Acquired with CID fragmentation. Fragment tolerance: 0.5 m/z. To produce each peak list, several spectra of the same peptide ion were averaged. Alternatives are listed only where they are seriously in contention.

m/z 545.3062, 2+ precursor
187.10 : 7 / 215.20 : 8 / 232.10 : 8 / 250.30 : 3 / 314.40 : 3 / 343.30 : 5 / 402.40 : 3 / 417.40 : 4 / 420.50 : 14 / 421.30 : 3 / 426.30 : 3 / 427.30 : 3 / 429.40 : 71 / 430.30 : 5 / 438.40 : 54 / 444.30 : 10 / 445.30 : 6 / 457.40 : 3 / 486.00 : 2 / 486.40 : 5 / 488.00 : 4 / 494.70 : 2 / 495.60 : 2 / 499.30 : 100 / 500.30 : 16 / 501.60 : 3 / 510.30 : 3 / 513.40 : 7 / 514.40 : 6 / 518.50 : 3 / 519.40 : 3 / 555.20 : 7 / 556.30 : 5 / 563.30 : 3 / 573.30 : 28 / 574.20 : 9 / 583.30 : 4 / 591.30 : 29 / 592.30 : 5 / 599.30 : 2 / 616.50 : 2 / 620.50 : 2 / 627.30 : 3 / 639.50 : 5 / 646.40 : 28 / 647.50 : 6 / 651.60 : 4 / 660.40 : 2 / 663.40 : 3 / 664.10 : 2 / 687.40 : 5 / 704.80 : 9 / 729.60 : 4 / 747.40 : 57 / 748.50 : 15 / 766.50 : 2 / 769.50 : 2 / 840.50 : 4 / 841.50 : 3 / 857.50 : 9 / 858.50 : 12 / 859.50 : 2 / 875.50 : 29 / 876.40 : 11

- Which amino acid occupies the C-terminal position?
  Arginine [R].

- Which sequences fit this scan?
  1) TLQTFPGIGR (0.99)

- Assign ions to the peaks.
  187.10 -> a2, 215.20 -> b2, 232.10 -> y2, 343.30 -> b3, 402.40 -> y4, 426.30 -> b4-H2O, 429.40 -> y8-H2O++, 438.40 -> y8++, 444.30 -> b4, 499.30 -> y5, 500.30 -> y5 isotope, 563.30 -> a5, 573.30 -> b5-H2O, 574.20 -> b5-H2O isotope, 591.30 -> b5, 592.30 -> b5 isotope, 646.40 -> y6, 647.50 -> y6 isotope, 660.40 -> a6, 747.40 -> y7, 748.50 -> y7 isotope, 840.50 -> b8-H2O, 857.50 -> y8-H2O, 858.50 -> b8, 859.50 -> b8 isotope, 875.50 -> y8, 876.40 -> y8 isotope

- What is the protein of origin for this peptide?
  DNA-3-methyladenine glycosylase 2 (alkA, P04395), residues 208 to 217.

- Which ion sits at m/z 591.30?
  The identity of the m/z 591.30 peak is b5: the first 5 residues (TLQTF), charge 1+.

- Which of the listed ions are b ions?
  b2, b3, b4, b5 and b8.